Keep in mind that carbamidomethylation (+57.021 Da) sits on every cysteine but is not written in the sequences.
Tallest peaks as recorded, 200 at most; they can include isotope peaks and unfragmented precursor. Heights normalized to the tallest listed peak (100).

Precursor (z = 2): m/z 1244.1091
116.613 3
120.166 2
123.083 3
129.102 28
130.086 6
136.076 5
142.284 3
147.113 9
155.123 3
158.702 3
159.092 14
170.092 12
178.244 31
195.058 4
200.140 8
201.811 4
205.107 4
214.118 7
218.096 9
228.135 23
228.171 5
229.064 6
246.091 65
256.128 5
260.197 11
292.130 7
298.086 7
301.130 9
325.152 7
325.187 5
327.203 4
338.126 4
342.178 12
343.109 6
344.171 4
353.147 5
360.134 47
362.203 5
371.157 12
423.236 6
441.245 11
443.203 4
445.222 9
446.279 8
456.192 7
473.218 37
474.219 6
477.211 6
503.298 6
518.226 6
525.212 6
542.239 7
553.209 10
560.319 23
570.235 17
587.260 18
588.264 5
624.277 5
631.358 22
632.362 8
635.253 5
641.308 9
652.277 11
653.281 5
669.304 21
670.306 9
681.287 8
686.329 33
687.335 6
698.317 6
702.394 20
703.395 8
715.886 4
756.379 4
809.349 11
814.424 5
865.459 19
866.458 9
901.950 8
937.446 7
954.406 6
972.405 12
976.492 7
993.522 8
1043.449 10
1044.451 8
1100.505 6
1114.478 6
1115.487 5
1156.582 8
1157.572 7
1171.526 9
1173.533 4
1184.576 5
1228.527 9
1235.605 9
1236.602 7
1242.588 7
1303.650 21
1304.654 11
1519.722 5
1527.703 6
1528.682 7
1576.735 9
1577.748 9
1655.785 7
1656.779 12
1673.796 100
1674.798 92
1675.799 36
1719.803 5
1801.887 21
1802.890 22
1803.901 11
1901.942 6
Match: NMNLNVKPGTDFYQYAAGGWLK
Estimated confidence: secure
Formula: C114H167N29O32S
Monoisotopic mass: 2486.2053 Da
Error: -0.7 ppm
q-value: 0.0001
Precursor neutral mass: 2486.204 Da
Residues the ladder does not order: N1-M2, T10-D11
Annotated peaks: 129.102 = y1-H2O, 130.086 = y1-NH3, 136.076 = Imm-Y, 147.113 = y1, 159.092 = Imm-W, 200.140 = NL-CO internal, 214.118 = NV internal, 218.096 = a2, 228.135 = NL internal, 228.171 = VK internal, 229.064 = b2-NH3, 246.091 = b2, 256.128 = PGT internal, 260.197 = y2, 292.130 = YQ internal, 301.130 = GGW internal, 327.203 = LNV internal, 342.178 = NLN internal, 343.109 = b3-NH3, 360.134 = b3, 371.157 = PGTD internal, 441.245 = NLNV internal, 445.222 = a4, 446.279 = y3, 456.192 = b4-NH3, 473.218 = b4, 474.219 = b4 isotope, 503.298 = y4, 518.226 = PGTDF internal, 560.319 = y5, 570.235 = b5-NH3, 587.260 = b5, 588.264 = b5 isotope, 631.358 = y6, 632.362 = y6 isotope, 669.304 = b6-NH3, 670.306 = b6-NH3 isotope, 681.287 = PGTDFY internal, 686.329 = b6, 687.335 = b6 isotope, 702.394 = y7, 703.395 = y7 isotope, 814.424 = b7, 865.459 = y8, 866.458 = y8 isotope, 976.492 = y9-NH3, 993.522 = y9, 1156.582 = y10, 1184.576 = b11, 1235.605 = p-NH3++, 1303.650 = y11, 1304.654 = y11 isotope, 1519.722 = y13, 1576.735 = y14, 1577.748 = y14 isotope, 1655.785 = y15-H2O, 1656.779 = y15-NH3, 1673.796 = y15, 1674.798 = y15 isotope, 1675.799 = y15 2nd isotope, 1801.887 = y16, 1802.890 = y16 isotope, 1803.901 = y16 2nd isotope

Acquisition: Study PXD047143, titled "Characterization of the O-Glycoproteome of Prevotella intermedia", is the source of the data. The sample derives from Prevotella intermedia ATCC 25611 = DSM 20706. Cells lysed and fractionated; SDS-PAGE into 12 gel segments, in-gel trypsin digestion; Dionex UHPLC with Orbitrap Fusion Lumos, FAIMS, HCD/CID/ETD/EThcD. Sample conditions: strain: ATCC 25611. The digestion used trypsin. Run on Orbitrap Fusion Lumos.